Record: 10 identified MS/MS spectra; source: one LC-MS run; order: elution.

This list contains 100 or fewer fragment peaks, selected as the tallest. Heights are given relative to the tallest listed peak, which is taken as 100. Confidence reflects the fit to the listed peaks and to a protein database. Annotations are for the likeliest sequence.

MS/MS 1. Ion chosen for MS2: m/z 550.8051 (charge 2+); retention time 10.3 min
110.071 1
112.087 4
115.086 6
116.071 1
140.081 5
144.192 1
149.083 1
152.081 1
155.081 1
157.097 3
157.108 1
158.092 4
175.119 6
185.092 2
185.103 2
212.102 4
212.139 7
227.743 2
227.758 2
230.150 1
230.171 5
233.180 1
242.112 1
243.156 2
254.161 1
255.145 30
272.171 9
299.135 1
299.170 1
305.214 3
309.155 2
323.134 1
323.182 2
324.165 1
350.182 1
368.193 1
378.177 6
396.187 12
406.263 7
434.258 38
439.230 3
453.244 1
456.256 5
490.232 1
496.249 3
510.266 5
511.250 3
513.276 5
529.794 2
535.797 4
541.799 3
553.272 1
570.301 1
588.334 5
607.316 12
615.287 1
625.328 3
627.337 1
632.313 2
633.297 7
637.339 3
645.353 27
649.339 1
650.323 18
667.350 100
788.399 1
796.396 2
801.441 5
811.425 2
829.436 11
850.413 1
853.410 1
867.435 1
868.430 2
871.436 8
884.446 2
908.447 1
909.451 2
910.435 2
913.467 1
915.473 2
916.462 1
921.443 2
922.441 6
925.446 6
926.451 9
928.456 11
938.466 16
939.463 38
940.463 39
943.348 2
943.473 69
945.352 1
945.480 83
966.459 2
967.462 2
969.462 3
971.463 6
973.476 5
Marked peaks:
  112.087 R-NH3 immonium
  157.108 y1-H2O
  158.092 y1-NH3
  175.119 y1
  212.102 int(PGG)
  242.112 int(GPS)
  254.161 y2-H2O
  255.145 y2-NH3
  272.171 y2
  299.135 int(GGPS)
  305.214 intact tag
  309.155 int(PGGP)
  396.187 int(PGGPS)
  406.263 a1
  434.258 b1
  439.230 y4-NH3
  456.256 y4
  496.249 y5-NH3
  513.276 y5
  541.799 p-H2O^2
  553.272 y6-NH3
  570.301 y6
  588.334 b3
  627.337 b4-H2O
  645.353 b4
  649.339 y7-H2O
  650.323 y7-NH3
  667.350 y7
  801.441 a6
  811.425 b6-H2O
  829.436 b6
Matches:
- (tmtpro)-EPGGPSPR - firm
Elemental formula: C41[13C]7H78N12[15N]2O15
Error: +0.9 ppm
Bond coverage: 6 of 7
Source protein: Phosphoribosylformylglycinamidine synthase (PFAS, O15067)
Neutral mass: 1099.596 Da

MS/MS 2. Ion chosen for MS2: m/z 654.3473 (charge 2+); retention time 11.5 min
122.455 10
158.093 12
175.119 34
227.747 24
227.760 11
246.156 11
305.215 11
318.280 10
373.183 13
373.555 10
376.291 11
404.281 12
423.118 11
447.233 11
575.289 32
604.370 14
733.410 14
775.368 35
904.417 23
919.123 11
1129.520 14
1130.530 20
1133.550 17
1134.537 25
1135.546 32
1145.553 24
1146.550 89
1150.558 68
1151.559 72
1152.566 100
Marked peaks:
  158.093 y1-NH3
  175.119 y1
  246.156 y2
  305.215 intact tag
  373.183 y4-NH3
  376.291 a1
  404.281 b1
  447.233 y5
  575.289 y7
  604.370 b3
  733.410 b4
  775.368 y9
  904.417 y10
Matches:
- (tmtpro)-VEAEAGGSGAR - firm
Elemental formula: C47[13C]7H91N15[15N]2O20
Error: -0.1 ppm
Bond coverage: 7 of 10
Source protein: TSC22 domain family protein 4 (TSC22D4, Q9Y3Q8)
Neutral mass: 1306.680 Da

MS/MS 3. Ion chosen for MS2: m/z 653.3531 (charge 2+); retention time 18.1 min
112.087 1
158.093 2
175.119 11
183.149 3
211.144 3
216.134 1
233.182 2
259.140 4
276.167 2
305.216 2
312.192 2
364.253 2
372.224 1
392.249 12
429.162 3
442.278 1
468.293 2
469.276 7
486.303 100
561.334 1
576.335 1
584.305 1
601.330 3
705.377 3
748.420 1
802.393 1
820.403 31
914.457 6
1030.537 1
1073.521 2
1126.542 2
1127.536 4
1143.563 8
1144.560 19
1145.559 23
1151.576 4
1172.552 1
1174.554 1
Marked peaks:
  112.087 R-NH3 immonium
  158.093 y1-NH3
  175.119 y1
  183.149 int(PL-CO)
  211.144 int(PL)
  259.140 y2-NH3
  276.167 y2
  305.216 intact tag
  312.192 int(PLT)
  364.253 a1
  372.224 y3-NH3
  392.249 b1
  429.162 int(PSED)
  468.293 y4-H2O
  469.276 y4-NH3
  486.303 y4
  576.335 b3
  584.305 y5-NH3
  601.330 y5
  705.377 b4
  802.393 b5-H2O
  820.403 b5
  914.457 y8
  1030.537 b7
Matches:
- (tmtpro)-SPSEDPLTR - firm
Elemental formula: C49[13C]7H93N13[15N]2O20
Error: +1.5 ppm
Bond coverage: 6 of 8
Source protein: Melanoma-associated antigen B2 (MAGEB2, O15479)
Neutral mass: 1304.692 Da

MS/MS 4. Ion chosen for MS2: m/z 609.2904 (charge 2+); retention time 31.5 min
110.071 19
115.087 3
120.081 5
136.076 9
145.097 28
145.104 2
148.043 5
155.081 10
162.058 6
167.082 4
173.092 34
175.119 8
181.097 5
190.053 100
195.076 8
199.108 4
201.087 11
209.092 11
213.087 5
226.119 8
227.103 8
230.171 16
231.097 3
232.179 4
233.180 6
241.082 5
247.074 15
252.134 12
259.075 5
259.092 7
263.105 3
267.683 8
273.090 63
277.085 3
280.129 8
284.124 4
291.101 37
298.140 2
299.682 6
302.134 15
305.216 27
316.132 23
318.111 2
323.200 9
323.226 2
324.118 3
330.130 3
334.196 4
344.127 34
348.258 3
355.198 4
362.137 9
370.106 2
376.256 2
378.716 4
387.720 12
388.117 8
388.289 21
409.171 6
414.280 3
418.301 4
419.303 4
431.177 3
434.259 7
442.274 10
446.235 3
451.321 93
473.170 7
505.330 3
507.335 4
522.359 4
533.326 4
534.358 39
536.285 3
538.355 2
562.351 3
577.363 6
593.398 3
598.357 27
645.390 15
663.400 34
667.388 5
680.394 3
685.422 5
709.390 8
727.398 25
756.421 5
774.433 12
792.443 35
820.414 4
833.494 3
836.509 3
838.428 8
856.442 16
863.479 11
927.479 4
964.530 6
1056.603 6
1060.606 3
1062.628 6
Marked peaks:
  162.058 a1
  190.053 b1
  227.103 b2-CH4SO
  263.105 a2
  273.090 b2-H2O
  284.124 int(TAE-H2O)
  291.101 b2
  298.140 b3-CH4SO
  302.134 int(TAE)
  305.216 intact tag
  330.130 int(AEE)
  344.127 b3-H2O
  362.137 b3
  431.177 int(TAEE)
  451.321 y1
  473.170 b4-H2O
  534.358 y2-CH4SO
  598.357 y2
  663.400 y3-CH4SO
  709.390 y3-H2O
  727.398 y3
  792.443 y4-CH4SO
  838.428 y4-H2O
  856.442 y4
  863.479 y5-CH4SO
  927.479 y5
  964.530 y6-CH4SO
Matches:
- (ac)-M(ox)TAEEM(ox)K(tmtpro) - firm
Elemental formula: C43[13C]7H85N9[15N]2O19S2
Error: +1.8 ppm
Bond coverage: 6 of 6
Source protein: Peptidyl-prolyl cis-trans isomerase FKBP4 (FKBP4, Q02790)
Neutral mass: 1216.566 Da

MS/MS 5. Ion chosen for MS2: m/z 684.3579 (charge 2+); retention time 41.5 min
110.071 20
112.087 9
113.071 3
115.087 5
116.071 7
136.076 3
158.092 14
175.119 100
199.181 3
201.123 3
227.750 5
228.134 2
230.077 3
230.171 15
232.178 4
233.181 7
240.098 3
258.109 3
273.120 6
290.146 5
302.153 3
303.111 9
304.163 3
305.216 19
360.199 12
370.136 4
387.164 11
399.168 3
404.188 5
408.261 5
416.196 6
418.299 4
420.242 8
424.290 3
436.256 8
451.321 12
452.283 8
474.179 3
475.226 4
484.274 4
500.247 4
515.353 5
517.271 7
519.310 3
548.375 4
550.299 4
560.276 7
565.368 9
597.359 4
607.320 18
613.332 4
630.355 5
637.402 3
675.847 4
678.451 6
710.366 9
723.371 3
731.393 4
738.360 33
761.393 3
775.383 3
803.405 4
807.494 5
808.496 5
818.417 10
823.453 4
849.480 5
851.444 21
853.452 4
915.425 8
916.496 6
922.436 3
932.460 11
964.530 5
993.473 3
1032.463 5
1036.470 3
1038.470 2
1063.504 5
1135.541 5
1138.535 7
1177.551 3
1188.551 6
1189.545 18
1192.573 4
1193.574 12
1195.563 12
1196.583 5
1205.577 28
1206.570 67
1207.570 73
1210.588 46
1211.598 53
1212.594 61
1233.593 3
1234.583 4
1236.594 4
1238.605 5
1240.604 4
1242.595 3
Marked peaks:
  112.087 R-NH3 immonium
  158.092 y1-NH3
  175.119 y1
  273.120 y2-NH3
  290.146 y2
  302.153 int(GML)
  303.111 int(NGM)
  305.216 intact tag
  387.164 y3-NH3
  404.188 y3
  408.261 a1
  416.196 int(NGML)
  436.256 b1
  500.247 y4-NH3
  517.271 y4
  550.299 b2
  607.320 b3
  613.332 y5-NH3
  630.355 y5
  675.847 p-NH3^2
  710.366 a4
  738.360 b4
  761.393 y6
  818.417 y7
  823.453 a5
  851.444 b5
  915.425 y8-NH3
  932.460 y8
  964.530 b6
Matches:
- (tmtpro)-MNGMLLNDR - firm
Elemental formula: C50[13C]7H99N15[15N]2O17S2
Error: -0.7 ppm
Bond coverage: 8 of 8
Neutral mass: 1366.701 Da

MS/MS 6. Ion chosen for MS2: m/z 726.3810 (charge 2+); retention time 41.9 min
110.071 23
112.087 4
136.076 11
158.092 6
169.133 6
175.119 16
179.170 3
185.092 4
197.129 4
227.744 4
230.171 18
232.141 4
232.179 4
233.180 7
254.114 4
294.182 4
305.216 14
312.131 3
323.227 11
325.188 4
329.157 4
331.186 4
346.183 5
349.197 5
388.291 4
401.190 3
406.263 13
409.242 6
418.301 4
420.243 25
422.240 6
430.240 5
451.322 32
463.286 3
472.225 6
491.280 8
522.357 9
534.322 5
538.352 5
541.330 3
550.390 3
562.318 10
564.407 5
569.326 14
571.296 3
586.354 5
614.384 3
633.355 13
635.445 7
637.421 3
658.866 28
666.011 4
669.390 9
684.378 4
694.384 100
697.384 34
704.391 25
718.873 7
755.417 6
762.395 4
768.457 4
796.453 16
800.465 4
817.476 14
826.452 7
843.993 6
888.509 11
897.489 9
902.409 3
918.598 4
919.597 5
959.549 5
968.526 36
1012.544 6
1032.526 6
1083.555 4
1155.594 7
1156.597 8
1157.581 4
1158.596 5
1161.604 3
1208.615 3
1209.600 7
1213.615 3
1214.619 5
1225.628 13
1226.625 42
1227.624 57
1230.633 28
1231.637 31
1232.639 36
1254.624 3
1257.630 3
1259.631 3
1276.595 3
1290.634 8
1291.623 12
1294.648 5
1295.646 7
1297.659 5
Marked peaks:
  112.087 R-NH3 immonium
  158.092 y1-NH3
  175.119 y1
  232.141 y2
  305.216 intact tag
  329.157 y3-NH3
  346.183 y3
  420.243 b1
  463.286 a2
  491.280 b2
  534.322 a3
  562.318 b3
  571.296 y6-CH4SO
  633.355 b4
  684.378 y7-CH4SO
  694.384 p-CH4SO^2
  704.391 b5
  755.417 y8-CH4SO
  817.476 b6
  826.452 y9-CH4SO
  888.509 b7
  897.489 y10-CH4SO
  959.549 b8
  968.526 y11-CH4SO
  1032.526 y11
  1259.631 b11-H2O
Matches:
- (tmtpro)-DAAAALAAM(ox)NGR - firm
Elemental formula: C53[13C]7H103N17[15N]2O20S
Error: -3.3 ppm
Bond coverage: 11 of 11
Source protein: Nucleolysin TIAR (TIAL1, Q01085)
Neutral mass: 1450.747 Da

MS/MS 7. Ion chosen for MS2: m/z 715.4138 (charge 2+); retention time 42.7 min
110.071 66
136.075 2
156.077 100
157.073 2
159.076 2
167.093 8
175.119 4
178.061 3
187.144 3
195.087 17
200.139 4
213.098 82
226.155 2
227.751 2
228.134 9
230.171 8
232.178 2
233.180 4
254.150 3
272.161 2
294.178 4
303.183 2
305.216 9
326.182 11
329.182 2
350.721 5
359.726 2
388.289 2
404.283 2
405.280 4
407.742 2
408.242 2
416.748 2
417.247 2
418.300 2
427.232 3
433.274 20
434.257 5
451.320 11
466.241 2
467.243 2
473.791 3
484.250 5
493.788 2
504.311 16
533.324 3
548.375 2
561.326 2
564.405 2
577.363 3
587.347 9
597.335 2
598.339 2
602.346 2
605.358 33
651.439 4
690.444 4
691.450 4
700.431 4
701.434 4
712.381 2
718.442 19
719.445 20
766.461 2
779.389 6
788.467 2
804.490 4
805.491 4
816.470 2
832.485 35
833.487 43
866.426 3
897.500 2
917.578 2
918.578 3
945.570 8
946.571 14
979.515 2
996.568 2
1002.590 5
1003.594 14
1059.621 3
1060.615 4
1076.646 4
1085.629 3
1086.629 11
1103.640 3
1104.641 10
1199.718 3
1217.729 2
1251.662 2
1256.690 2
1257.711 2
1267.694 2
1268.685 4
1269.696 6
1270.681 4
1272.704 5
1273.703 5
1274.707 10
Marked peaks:
  305.216 intact tag
  434.257 b1
  451.320 y1
  533.324 b2
  564.405 y2
  651.439 y3
  766.461 y4
  779.389 b4
  866.426 b5
  897.500 y5
  979.515 b6
  996.568 y6
Matches:
- (tmtpro)-EVMDSLK(tmtpro) - good
Elemental formula: C50[13C]14H110N10[15N]4O19S
Error: -0.9 ppm
Bond coverage: 6 of 6
Source protein: Structural maintenance of chromosomes protein 4 (SMC4, Q9NTJ3)
Neutral mass: 1428.813 Da

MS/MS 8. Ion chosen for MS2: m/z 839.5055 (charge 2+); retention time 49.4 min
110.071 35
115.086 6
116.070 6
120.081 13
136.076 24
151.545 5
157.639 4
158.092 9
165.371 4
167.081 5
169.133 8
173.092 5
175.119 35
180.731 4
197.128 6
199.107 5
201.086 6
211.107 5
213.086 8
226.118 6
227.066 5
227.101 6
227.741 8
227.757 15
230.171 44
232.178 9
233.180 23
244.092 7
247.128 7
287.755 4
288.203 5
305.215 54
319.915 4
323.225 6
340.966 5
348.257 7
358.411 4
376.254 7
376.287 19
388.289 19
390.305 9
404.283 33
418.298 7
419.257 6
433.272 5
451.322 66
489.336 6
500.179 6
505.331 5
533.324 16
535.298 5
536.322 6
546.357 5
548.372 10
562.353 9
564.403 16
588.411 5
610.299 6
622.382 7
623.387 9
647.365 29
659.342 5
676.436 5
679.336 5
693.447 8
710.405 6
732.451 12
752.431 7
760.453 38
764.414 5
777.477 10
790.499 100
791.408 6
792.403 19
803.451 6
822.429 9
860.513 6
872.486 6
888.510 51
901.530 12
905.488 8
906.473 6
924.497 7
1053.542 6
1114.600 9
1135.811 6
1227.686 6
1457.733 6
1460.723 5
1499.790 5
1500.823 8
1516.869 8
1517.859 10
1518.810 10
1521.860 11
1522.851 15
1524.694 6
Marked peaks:
  305.215 intact tag
  376.287 a1
  404.283 b1
  451.322 y1
  505.331 a2
  533.324 b2
  564.403 y2
  647.365 b3
  693.447 y3
  732.451 a4
  760.453 b4
  790.499 y4
  860.513 a5
  888.510 b5
  901.530 y5-NH3
  1114.600 b7
  1227.686 b8
Matches:
- (tmtpro)-VENLQPEIK(tmtpro) - firm
Elemental formula: C63[13C]14H130N14[15N]4O22
Error: +0.4 ppm
Bond coverage: 8 of 8
Source protein: Cytochrome c oxidase assembly protein COX18, mitochondrial (COX18, Q8N8Q8)
Neutral mass: 1676.996 Da

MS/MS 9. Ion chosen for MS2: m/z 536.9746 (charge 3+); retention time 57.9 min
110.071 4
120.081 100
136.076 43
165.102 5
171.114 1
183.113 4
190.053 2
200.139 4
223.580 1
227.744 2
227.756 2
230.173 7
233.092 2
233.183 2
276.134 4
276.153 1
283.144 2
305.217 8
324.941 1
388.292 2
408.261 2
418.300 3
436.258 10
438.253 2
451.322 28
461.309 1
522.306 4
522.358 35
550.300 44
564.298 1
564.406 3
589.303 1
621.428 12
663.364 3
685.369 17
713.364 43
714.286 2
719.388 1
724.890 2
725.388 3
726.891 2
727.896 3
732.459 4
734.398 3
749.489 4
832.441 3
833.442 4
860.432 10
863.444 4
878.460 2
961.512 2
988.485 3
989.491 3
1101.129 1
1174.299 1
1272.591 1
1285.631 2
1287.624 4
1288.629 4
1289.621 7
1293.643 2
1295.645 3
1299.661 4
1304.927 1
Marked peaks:
  120.081 F immonium
  136.076 Y immonium
  171.114 int(VA)
  276.134 int(FQ)
  305.217 intact tag
  408.261 a1
  436.258 b1
  451.322 y1
  522.306 a2
  522.358 y2
  550.300 b2
  621.428 y3
  685.369 a3
  713.364 b3
  732.459 y4-NH3
  749.489 y4
  832.441 a4
  860.432 b4
  988.485 b5
  989.491 b5 iso1
Matches:
- (tmtpro)-MNYFQVAK(tmtpro) - firm
Elemental formula: C62[13C]14H119N13[15N]4O18S
Error: +1.8 ppm
Bond coverage: 7 of 7
Source protein: Ubiquitin carboxyl-terminal hydrolase 7 (USP7, Q93009)
Neutral mass: 1607.902 Da

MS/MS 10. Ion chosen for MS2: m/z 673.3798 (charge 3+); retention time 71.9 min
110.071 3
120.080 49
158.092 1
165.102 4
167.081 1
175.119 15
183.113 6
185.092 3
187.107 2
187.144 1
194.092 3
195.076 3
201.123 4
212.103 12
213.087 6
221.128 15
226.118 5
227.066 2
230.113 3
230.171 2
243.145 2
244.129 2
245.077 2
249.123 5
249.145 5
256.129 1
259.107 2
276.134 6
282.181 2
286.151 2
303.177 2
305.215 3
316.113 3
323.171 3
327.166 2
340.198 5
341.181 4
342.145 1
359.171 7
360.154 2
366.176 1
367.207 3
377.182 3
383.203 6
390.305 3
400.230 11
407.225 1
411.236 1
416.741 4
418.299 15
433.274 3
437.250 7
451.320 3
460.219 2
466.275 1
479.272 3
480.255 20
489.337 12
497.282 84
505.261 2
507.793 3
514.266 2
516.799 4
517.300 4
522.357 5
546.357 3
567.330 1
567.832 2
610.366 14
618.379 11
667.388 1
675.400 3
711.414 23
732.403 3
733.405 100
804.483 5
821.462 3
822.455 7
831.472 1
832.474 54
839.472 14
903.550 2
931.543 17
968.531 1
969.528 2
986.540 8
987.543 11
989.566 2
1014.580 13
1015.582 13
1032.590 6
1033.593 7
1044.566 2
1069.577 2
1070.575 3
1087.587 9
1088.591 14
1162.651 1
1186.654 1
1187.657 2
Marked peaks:
  120.080 F immonium
  158.092 y1-NH3
  175.119 y1
  183.113 int(VT-H2O)
  201.123 int(VT)
  212.103 int(QT-H2O)
  221.128 int(TF-CO)
  226.118 int(PQ)
  227.066 int(ED-H2O)
  230.113 int(QT)
  245.077 int(ED)
  249.123 int(TF)
  249.145 y4^2
  276.134 int(FQ)
  286.151 y2-NH3
  303.177 y2
  305.215 intact tag
  316.113 int(AED)
  323.171 int(PPQ)
  359.171 int(TFQ-H2O)
  377.182 int(TFQ)
  383.203 y3-NH3
  390.305 a1
  400.230 y3
  411.236 y7-H2O^2
  418.299 b1
  479.272 y4-H2O
  480.255 y4-NH3
  489.337 b2
  497.282 y4
  610.366 y5
  618.379 b3
  711.414 y6
  733.405 b4
  821.462 y7-H2O
  832.474 b5
  839.472 y7
  903.550 a6
  931.543 b6
  968.531 y8-H2O
  986.540 y8
  1014.580 b7-H2O
  1015.582 b7-H2O iso1
  1032.590 b7
  1033.593 b7 iso1
  1069.577 y9-H2O
  1087.587 y9
  1186.654 y10
Matches:
- (tmtpro)-LAEDVVTFQTLPPQR - firm
Elemental formula: C85[13C]7H149N21[15N]2O27
Error: +0.3 ppm
Bond coverage: 14 of 14
Source protein: Exportin-5 (XPO5, Q9HAV4)
Neutral mass: 2017.118 Da

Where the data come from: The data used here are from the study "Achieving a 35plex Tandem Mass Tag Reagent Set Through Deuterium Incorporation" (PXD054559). Species: Homo sapiens. The study extends TMTpro isobaric tagging to a 35-plex set by adding deuterium-containing reporter variants, normalising non-deuterated and deuterated channels as separate sub-plexes joined by a bridge channel. The approach was applied to compare protein expression between human cell lines and to a cysteine chemoproteomics experiment for compounds binding Pin1 cysteine-113. Recorded for this sample: material: cells. Peptides were generated by digestion with trypsin. Precursors were fragmented using HCD.